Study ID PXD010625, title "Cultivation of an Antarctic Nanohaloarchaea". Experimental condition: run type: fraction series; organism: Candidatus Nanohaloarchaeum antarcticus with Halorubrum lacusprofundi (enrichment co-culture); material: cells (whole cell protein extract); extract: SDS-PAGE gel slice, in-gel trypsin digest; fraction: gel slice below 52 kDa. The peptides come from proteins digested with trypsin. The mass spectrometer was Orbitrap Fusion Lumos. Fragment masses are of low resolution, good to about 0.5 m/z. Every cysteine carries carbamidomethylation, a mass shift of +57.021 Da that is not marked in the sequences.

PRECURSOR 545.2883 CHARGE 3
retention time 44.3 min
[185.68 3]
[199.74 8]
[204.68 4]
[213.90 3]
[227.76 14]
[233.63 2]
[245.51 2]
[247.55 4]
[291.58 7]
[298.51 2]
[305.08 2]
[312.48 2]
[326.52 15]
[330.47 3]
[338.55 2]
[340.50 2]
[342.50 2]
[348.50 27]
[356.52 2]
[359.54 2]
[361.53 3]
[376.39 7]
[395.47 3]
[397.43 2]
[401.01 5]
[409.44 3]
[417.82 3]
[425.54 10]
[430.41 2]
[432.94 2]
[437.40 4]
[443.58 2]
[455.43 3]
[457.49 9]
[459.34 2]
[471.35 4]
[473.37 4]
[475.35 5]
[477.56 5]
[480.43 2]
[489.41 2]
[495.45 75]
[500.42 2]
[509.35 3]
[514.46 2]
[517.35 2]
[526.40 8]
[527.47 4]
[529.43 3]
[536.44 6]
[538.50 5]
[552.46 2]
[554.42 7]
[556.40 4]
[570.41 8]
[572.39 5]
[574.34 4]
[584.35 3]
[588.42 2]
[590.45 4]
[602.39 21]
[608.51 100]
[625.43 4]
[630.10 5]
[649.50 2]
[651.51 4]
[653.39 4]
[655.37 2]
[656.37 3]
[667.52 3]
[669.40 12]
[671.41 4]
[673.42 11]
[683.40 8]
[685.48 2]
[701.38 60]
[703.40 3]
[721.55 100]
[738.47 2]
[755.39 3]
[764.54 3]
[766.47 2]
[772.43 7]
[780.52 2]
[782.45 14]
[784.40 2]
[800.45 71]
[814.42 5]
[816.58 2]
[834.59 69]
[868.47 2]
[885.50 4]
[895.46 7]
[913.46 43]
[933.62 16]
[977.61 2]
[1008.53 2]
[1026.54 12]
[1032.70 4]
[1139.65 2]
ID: MDEPEVVILLFGSGK - 0.99
Modified residues: none | Precursor error: -0.1 ppm | Matched intensity: 69% | Backbone bonds with an ion: 9 of 14 | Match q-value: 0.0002 | Observed mass: 1632.843 Da
Ions assigned: y4 = 348.50 | y8^2+ = 417.82 | b8^2+ = 457.49 | b4 = 473.37 | y5 = 495.45 | b10^2+ = 570.41 | b5-H2O = 584.35 | y6-H2O = 590.45 | b5 = 602.39 | y6 = 608.51 | y12^2+ = 630.10 | a6 = 673.42 | b6-H2O = 683.40 | b6 = 701.38 | y7 = 721.55 | b7-H2O = 782.45 | b7 = 800.45 | y8 = 834.59 | b8 = 913.46 | y9 = 933.62 | b9 = 1026.54 | y10 = 1032.70